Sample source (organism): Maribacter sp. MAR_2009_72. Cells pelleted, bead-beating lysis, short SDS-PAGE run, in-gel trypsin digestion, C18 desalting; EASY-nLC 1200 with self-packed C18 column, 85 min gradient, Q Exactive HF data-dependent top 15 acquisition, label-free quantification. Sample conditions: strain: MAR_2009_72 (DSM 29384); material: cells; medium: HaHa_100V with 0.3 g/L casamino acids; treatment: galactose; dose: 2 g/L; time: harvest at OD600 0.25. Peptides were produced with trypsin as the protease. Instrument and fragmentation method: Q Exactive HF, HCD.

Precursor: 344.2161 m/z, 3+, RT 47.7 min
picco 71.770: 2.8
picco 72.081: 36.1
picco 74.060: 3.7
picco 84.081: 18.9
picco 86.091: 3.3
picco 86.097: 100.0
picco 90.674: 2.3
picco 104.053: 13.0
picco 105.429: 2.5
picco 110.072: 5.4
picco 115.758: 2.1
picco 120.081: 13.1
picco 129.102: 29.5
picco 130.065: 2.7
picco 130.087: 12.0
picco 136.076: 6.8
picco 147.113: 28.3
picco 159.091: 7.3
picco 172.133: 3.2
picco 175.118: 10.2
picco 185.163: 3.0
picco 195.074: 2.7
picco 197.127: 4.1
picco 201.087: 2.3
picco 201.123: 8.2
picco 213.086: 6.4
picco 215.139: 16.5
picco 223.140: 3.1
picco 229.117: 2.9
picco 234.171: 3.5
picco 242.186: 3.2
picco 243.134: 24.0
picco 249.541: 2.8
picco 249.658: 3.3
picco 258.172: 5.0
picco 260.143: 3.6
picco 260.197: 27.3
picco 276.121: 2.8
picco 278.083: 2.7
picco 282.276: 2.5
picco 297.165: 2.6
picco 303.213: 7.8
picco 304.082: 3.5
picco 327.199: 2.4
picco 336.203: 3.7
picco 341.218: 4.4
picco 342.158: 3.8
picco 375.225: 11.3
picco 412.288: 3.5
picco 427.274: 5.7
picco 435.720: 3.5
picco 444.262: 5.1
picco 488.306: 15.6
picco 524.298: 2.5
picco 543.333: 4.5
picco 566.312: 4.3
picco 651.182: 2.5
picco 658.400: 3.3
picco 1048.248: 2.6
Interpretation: MKIAVLDIK [99%]
Mods: none; Elemental formula: C47H87N11O12S; Mass error: +0.8 ppm; Explained intensity: 62%; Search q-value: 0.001; Precursor neutral mass: 1029.626 Da
Interpreted peaks:
picco 71.770: 2.8 = ?
picco 72.081: 36.1 = imm V
picco 74.060: 3.7 = y1^2
picco 84.081: 18.9 = imm K-NH3
picco 86.091: 3.3 = ?
picco 86.097: 100.0 = imm L/I
picco 90.674: 2.3 = ?
picco 104.053: 13.0 = imm M
picco 105.429: 2.5 = ?
picco 110.072: 5.4 = ?
picco 115.758: 2.1 = ?
picco 120.081: 13.1 = ?
picco 129.102: 29.5 = y1-H2O
picco 130.065: 2.7 = ?
picco 130.087: 12.0 = y1-NH3
picco 136.076: 6.8 = ?
picco 147.113: 28.3 = y1
picco 159.091: 7.3 = ?
picco 172.133: 3.2 = ?
picco 175.118: 10.2 = ?
picco 185.163: 3.0 = ?
picco 195.074: 2.7 = ?
picco 197.127: 4.1 = ?
picco 201.087: 2.3 = ?
picco 201.123: 8.2 = internal LD-CO
picco 213.086: 6.4 = ?
picco 215.139: 16.5 = ?
picco 223.140: 3.1 = ?
picco 229.117: 2.9 = internal LD
picco 234.171: 3.5 = ?
picco 242.186: 3.2 = y2-H2O
picco 243.134: 24.0 = ?
picco 249.541: 2.8 = ?
picco 249.658: 3.3 = ?
picco 258.172: 5.0 = ?
picco 260.143: 3.6 = b2
picco 260.197: 27.3 = y2
picco 276.121: 2.8 = ?
picco 278.083: 2.7 = ?
picco 282.276: 2.5 = ?
picco 297.165: 2.6 = ?
picco 303.213: 7.8 = ?
picco 304.082: 3.5 = ?
picco 327.199: 2.4 = ?
picco 336.203: 3.7 = ?
picco 341.218: 4.4 = ?
picco 342.158: 3.8 = ?
picco 375.225: 11.3 = y3
picco 412.288: 3.5 = ?
picco 427.274: 5.7 = ?
picco 435.720: 3.5 = ?
picco 444.262: 5.1 = b4
picco 488.306: 15.6 = y4
picco 524.298: 2.5 = ?
picco 543.333: 4.5 = b5
picco 566.312: 4.3 = ?
picco 651.182: 2.5 = ?
picco 658.400: 3.3 = ?
picco 1048.248: 2.6 = ?